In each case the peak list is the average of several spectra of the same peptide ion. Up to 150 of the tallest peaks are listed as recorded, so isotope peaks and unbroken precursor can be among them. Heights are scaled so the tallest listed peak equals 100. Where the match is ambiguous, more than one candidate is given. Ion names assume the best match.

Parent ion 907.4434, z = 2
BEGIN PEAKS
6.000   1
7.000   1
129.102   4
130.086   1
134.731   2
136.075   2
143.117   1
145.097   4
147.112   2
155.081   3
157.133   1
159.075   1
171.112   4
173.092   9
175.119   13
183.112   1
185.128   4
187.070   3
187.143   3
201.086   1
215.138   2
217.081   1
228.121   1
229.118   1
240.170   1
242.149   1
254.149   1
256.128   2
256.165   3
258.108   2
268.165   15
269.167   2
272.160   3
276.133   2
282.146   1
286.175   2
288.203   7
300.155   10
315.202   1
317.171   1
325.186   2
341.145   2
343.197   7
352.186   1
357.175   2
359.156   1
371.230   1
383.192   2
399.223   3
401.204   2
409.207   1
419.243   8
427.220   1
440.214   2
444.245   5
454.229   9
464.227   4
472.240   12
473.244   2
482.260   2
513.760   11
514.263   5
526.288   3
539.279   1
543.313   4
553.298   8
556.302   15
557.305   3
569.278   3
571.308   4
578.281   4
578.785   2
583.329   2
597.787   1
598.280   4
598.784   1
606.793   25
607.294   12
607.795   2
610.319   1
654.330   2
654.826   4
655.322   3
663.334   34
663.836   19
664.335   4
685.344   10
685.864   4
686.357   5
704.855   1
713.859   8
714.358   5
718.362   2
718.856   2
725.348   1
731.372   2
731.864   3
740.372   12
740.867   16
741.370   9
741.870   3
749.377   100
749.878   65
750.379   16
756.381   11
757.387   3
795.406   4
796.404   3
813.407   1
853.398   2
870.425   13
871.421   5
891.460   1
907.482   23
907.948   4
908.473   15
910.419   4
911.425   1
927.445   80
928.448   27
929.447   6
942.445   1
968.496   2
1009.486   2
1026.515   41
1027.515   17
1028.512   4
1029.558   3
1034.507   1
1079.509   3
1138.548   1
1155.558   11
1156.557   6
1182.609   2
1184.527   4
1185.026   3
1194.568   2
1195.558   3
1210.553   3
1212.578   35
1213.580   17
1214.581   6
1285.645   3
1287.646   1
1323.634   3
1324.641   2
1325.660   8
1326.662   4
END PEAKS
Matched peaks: 749.377 y14(2+); 927.445 y8; 749.878 y14(2+)+i; 1026.515 y9; 1212.578 y11; 663.334 y12(2+); 928.448 y8+i; 606.793 y11(2+); 663.836 y12(2+)+i; 1213.580 y11+i; 1027.515 y9+i; 740.867 y14-NH3(2+); 750.379 y14(2+)+2i; 556.302 y4; 268.165 int(ATL-H2O); 870.425 y7; 175.119 y1; 607.294 y11(2+)+i; 740.372 y14-H2O(2+); 756.381 y6; 513.760 y9(2+); 1155.558 y10; 685.344 y5; 300.155 int(LGE); 173.092 int(AT); 741.370 y14-NH3(2+)+i; 1325.660 y12; 419.243 y3; 713.859 y13(2+); 343.197 int(ATLG); 288.203 y2; 929.447 y8+2i; 1156.557 y10+i; 1214.581 y11+2i; 714.358 y13(2+)+i; 686.357 y5+i; 871.421 y7+i; 514.263 y9(2+)+i; 578.281 y10(2+); 654.826 y12-NH3(2+); 145.097 int(AT-CO); 1028.512 y9+2i; 1326.662 y12+i; 664.335 y12(2+)+2i; 464.227 y8(2+); 598.280 y11-NH3(2+); 910.419 y8-NH3; 171.112 int(LG); 757.387 y6+i; 557.305 y4+i; 741.870 y14-NH3(2+)+2i; 569.278 y10-H2O(2+); 655.322 y12-NH3(2+)+i; 272.160 int(TLG); 399.223 int(LGEV); 187.070 int(GE); 1195.558 y11-NH3; 187.143 int(TL-CO); 155.081 int(AT-H2O); 607.795 y11(2+)+2i; 215.138 int(TL); 401.204 int(TLGE); 654.330 y12-H2O(2+); 853.398 y7-NH3; 1194.568 y11-H2O; 578.785 y10(2+)+i; 286.175 int(ATL); 1009.486 y9-NH3; 269.167 int(ATL-H2O)+i; 229.118 int(EV); 911.425 y8-NH3+i; 143.117 int(LG-CO); 598.784 y11-NH3(2+)+i; 704.855 y13-H2O(2+); 597.787 y11-H2O(2+); 539.279 y4-NH3; 201.086 int(AE); 282.146 int(LGE-H2O); 254.149 int(TLG-H2O); 159.075 int(GE-CO)
Putative IDs:
#1 C(+57.02)RATLGEVGNAEHMLR, probability 0.99
Modifications: carbamidomethylation on C1 | Molecular formula: C73H124N26O24S2 | Monoisotopic mass: 1812.8723 Da | Intensity explained: 80% | From protein: Large ribosomal subunit protein uL2 (rplB, P60422) | Location: 188-203

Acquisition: The sample was obtained from Escherichia coli. Fragmentation was carried out by HCD.